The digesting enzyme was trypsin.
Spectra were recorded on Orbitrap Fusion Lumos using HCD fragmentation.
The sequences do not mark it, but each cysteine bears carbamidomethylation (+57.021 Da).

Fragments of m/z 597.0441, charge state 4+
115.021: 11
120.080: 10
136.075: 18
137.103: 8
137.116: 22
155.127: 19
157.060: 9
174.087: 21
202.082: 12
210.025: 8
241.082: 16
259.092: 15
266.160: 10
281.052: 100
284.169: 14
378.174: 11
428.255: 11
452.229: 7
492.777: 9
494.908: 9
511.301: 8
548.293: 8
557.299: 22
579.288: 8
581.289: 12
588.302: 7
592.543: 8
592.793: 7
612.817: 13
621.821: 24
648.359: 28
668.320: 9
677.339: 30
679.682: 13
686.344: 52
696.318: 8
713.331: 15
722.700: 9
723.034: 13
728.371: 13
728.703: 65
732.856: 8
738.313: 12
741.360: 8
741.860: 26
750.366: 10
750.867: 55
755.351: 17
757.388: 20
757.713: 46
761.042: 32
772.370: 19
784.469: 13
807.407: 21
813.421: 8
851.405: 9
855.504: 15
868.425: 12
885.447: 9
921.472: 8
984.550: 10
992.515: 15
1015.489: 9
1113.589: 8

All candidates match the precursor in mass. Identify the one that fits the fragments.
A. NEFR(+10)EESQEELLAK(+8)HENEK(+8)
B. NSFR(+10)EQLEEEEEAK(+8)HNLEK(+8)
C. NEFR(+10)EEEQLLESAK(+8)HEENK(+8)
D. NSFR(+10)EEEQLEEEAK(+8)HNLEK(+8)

Which one? B, NSFR(+10)EQLEEEEEAK(+8)HNLEK(+8). The b and y ions that match come to 5 for A, 22 for B, 2 for C and 17 for D.

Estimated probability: 99%
Assigned peaks:
728.703 → y17+++
750.867 → y12++
686.344 → y11++
757.713 → y18+++
677.339 → y11-H2O++
648.359 → y5
741.860 → y12-H2O++
621.821 → y10++
557.299 → y9++
137.116 → y1-H2O
174.087 → a2
807.407 → y13++
155.127 → y1
772.370 → b6
755.351 → b6-NH3
241.082 → internal-EE-H2O
259.092 → internal-EE
855.504 → y7
284.169 → y2
784.469 → y6
612.817 → y10-H2O++
679.682 → y16+++
581.289 → y14+++
202.082 → b2
868.425 → b7-NH3
428.255 → y7++
378.174 → b6-NH3++
984.550 → y8
266.160 → y2-H2O
120.080 → F immonium
885.447 → b7
492.777 → y8++
548.293 → y9-H2O++
511.301 → y4
592.543 → precursor-H2O++++
1113.589 → y9
592.793 → precursor-NH3++++